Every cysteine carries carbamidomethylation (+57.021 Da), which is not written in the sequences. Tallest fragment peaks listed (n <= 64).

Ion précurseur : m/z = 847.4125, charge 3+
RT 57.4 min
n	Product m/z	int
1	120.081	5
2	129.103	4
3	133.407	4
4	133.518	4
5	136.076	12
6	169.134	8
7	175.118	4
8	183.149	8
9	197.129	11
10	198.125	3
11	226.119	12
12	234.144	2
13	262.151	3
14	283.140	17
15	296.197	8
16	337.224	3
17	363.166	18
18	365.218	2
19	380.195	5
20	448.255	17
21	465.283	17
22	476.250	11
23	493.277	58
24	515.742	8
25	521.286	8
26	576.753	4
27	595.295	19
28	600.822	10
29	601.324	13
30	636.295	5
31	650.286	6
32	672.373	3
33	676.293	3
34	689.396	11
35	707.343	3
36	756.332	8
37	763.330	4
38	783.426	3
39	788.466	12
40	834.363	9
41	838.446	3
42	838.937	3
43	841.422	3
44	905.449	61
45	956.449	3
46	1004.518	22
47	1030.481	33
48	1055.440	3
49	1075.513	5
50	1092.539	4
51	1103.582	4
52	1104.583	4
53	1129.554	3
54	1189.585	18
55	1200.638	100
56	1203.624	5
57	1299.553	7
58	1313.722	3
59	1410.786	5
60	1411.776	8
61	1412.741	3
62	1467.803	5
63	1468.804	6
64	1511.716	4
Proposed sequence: TLM(ox)SAEANLAGLYPPSGQQVFDSK
Estimated confidence: uncertain, 60%
Observed mass: 2539.216 Da
Assigned peaks:
234.144 y2
1092.539 y10
1189.585 y11
595.295 y11 2+
834.363 b8
1075.513 b11
129.103 y1-H2O
197.129 b2-H2O
841.422 parent-H2O 3+
120.081 F immonium
136.076 Y immonium
Apparently also in the isolation window: FNDEHIPDSPFIVPVASPSDDSR [z=3] - y1 175.118, y2 262.151, y6 676.293, b6 756.332, y10 1030.481, b9 1055.440, y11 1129.554, b13 1511.716

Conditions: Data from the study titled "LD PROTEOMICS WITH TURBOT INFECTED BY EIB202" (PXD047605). Sample origin: Scophthalmus maximus. Experimental condition: material: liver lipid droplets; time: 48 hours post-injection; treatment: PBS injection (control). The proteins were cleaved with trypsin. Instrument = Q Exactive HF; fragmentation = HCD.